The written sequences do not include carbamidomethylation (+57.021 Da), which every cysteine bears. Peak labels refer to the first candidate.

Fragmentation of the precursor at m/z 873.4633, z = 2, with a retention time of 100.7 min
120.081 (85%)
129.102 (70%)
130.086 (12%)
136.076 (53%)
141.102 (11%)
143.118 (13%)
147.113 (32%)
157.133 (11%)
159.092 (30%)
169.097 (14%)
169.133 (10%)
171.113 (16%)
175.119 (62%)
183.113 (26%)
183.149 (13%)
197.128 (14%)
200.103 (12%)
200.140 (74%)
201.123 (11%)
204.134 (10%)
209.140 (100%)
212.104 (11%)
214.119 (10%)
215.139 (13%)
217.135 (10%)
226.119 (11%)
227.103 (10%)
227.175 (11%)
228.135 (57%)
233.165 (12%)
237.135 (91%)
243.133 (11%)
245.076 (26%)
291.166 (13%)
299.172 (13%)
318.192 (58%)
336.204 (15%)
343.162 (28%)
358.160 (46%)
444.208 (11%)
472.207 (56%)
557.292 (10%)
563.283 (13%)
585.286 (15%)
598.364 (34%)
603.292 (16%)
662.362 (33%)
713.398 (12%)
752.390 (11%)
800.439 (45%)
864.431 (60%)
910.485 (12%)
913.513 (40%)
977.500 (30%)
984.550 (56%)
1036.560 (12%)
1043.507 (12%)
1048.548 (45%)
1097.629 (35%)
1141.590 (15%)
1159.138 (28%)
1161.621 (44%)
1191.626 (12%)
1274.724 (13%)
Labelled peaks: [(175.119, "y1 +R"), (662.362, "y6"), (864.431, "y8 +SD"), (977.500, "y9 +L"), (1048.548, "y10 +A"), (1161.621, "y11 +L"), (1274.724, "y12 +I"), (228.135, "b2 +NI"), (343.162, "b3 +D"), (472.207, "b4 +E"), (585.286, "b5 +I"), (1141.590, "b11"), (598.364, "y6-CH4SO"), (713.398, "y7-CH4SO"), (913.513, "y9-CH4SO"), (984.550, "y10-CH4SO"), (1097.629, "y11-CH4SO"), (752.390, "b7-NH3"), (200.140, "a2"), (444.208, "a4"), (557.292, "a5"), (358.160, "int. IDE")]
Sequence: NIDEILALSDGLM(+15.99)VAR - 99%
Chemical formula: C74H128N20O26S; Error: +5.2 ppm; Share of listed intensity explained: 44%; Cleavages seen: 10 of 15; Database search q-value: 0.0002; Taxon: Phaeocystis antarctica

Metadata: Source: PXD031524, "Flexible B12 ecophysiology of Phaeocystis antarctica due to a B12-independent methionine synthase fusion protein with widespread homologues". The sample originates from Phaeocystis antarctica. The proteins underwent trypsin digestion. Instrument | Q Exactive.